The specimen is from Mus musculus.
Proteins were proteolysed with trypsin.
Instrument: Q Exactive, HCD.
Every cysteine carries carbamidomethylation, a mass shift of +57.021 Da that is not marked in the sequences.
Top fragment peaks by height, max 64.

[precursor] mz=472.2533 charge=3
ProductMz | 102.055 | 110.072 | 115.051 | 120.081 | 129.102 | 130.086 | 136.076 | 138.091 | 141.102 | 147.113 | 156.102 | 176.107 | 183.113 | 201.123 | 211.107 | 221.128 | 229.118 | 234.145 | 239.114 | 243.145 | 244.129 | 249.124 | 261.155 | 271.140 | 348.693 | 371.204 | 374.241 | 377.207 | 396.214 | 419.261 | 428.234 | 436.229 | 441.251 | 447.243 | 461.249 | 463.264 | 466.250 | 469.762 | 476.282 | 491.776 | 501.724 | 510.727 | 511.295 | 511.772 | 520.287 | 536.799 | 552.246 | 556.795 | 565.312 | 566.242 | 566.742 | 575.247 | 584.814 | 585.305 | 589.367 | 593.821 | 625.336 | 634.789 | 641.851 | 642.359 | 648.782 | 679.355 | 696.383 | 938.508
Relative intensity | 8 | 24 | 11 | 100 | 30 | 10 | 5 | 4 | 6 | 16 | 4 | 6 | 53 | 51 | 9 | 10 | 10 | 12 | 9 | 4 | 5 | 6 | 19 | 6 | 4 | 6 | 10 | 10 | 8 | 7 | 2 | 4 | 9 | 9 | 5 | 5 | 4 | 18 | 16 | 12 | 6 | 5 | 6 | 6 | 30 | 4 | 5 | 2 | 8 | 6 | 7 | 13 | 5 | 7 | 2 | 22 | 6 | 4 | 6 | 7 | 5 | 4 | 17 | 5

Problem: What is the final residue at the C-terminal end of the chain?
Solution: Lysine, i.e. K.

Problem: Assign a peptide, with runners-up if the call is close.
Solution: EVFTK(+114.04)ANHLNK
Posterior probability: 99%

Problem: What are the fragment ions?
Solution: 147.113 -> y1 +K | 261.155 -> y2 +N | 374.241 -> y3 +L | 511.295 -> y4 +H | 625.336 -> y5 +N | 696.383 -> y6 +A | 348.693 -> y6++ | 938.508 -> y7 +K(+114.04) | 469.762 -> y7++ | 520.287 -> y8++ +T | 593.821 -> y9++ +F | 396.214 -> y9+++ | 229.118 -> b2 +EV | 129.102 -> y1-H2O | 130.086 -> y1-NH3 | 243.145 -> y2-H2O | 244.129 -> y2-NH3 | 679.355 -> y6-NH3 | 461.249 -> y7-NH3++ | 511.772 -> y8-NH3++ | 584.814 -> y9-H2O++ | 585.305 -> y9-NH3++ | 211.107 -> b2-H2O | 102.055 -> a1 | 201.123 -> a2 | 466.250 -> parent-H2O+++ | 221.128 -> internal FT-CO | 249.124 -> internal FT | 436.229 -> internal ANHL | 110.072 -> Imm-H | 120.081 -> Imm-F